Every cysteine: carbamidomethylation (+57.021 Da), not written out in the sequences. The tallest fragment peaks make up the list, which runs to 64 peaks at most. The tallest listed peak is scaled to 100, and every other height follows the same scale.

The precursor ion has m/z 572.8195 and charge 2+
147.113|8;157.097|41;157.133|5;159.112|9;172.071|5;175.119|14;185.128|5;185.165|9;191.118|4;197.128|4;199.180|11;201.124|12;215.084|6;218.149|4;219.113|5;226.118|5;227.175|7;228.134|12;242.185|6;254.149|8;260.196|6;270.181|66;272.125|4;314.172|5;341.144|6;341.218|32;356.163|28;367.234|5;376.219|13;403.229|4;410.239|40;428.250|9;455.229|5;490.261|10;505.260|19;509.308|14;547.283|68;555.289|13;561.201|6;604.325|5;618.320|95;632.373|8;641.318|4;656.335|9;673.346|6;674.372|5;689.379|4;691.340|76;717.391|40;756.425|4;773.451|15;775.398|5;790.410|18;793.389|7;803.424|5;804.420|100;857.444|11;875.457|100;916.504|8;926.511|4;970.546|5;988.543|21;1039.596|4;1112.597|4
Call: (carb)-LIASVAGSVER
ID confidence: almost certain
Runners-up: none in contention
Mods: carbamylation on the N-terminus; Formula: C48H85N15O17; Intensity explained: 63%; From protein: Exosome complex component RRP4 (EXOSC2, Q13868)
Peak labels: [(804.420, "y_8"), (875.457, "y_9"), (618.320, "y_6"), (547.283, "y_5"), (270.181, "b_2"), (157.097, "b_1"), (717.391, "y_7"), (410.239, "b_4-H2O"), (341.218, "b_3"), (988.543, "y_10"), (509.308, "b_5-H2O"), (175.119, "y_1"), (228.134, "int(VAG)"), (857.444, "y_9-H2O"), (490.261, "y_4"), (428.250, "b_4"), (242.185, "a_2"), (185.128, "int(IA)"), (157.133, "int(IA-CO)"), (403.229, "y_3")]

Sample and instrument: The biological material was derived from Homo sapiens. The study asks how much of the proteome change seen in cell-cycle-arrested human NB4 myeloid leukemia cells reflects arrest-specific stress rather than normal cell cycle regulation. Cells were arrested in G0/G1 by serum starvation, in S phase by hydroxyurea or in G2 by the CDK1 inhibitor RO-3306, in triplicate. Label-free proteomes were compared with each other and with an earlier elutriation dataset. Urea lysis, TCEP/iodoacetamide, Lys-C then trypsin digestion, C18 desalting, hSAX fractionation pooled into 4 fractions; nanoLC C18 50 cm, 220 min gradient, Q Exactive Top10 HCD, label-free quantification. Conditions of this sample: strain: NB4; material: cells; medium: RPMI-1640; method: label-free nanoLC-MS/MS, Q Exactive, Top10 HCD. Protein cleavage by trypsin. The experiment used HCD for fragmentation.